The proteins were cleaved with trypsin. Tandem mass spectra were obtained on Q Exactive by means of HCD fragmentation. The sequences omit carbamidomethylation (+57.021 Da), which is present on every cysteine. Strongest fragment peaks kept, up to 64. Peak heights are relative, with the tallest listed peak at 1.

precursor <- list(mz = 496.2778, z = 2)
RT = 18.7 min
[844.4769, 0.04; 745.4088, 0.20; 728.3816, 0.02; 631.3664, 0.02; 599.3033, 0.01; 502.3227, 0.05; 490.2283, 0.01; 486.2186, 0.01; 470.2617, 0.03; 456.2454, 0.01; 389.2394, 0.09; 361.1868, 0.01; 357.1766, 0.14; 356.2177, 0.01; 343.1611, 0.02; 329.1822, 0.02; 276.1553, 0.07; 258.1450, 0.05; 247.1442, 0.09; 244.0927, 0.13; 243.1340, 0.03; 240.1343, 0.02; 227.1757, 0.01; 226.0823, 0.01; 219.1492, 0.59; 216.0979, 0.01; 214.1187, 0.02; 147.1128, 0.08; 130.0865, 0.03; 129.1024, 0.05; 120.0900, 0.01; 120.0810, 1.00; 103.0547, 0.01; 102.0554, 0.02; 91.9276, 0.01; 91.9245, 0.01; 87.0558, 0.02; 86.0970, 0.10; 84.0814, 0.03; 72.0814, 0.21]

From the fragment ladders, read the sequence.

Precursor record: m/z 496.2778 | charge 2+ | neutral mass 990.541 Da.

The y-ion series, read from the C-terminus, with a start of 19.018 (water plus a proton):
y1 147.1128: +128.0950 = K
y2 276.1553: +129.0425 = E
y3 389.2394: +113.0841 = L/I
y4 502.3227: +113.0833 = L/I
y5 631.3664: +129.0437 = E
y6 745.4088: +114.0424 = N
y7 844.4769: +99.0681 = V
Taking the last y ion from MH+ leaves 147.07 = F

Reading the b ions from the N-terminus, with a proton (1.007) as the start:
b2 247.1442: +246.1369 = a gap (could be F + V, in either order)
b3 361.1868: +114.0426 = N
b4 490.2283: +129.0415 = E

Peptide match FVNEIIEK; calc. mass 990.539 Da. The masses do not tell L from I, so that choice is not read from the ladders.

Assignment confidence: high, 99%
Peak annotations: y1 +K 147.11, y2 +E 276.16, y3 +I 389.24, y4 +I 502.32, y5 +E 631.37, y6 +N 745.41, y7 +V 844.48, b2 +FV 247.14, b3 +N 361.19, b4 +E 490.23, y1-H2O 129.10, y1-NH3 130.09, y2-H2O 258.15, y6-NH3 728.38, a2 219.15, internal VN 214.12, internal NE-CO 216.10, internal NE-H2O 226.08, internal II 227.18, internal EI 243.13, internal NE 244.09, internal VNE 343.16, internal EII 356.22, internal NEI 357.18, internal VNEI 456.25, internal NEII 470.26, imm(V) 72.08, imm(K-NH3) 84.08, imm(L/I) 86.10, imm(N) 87.06, imm(E) 102.06, imm(F) 120.08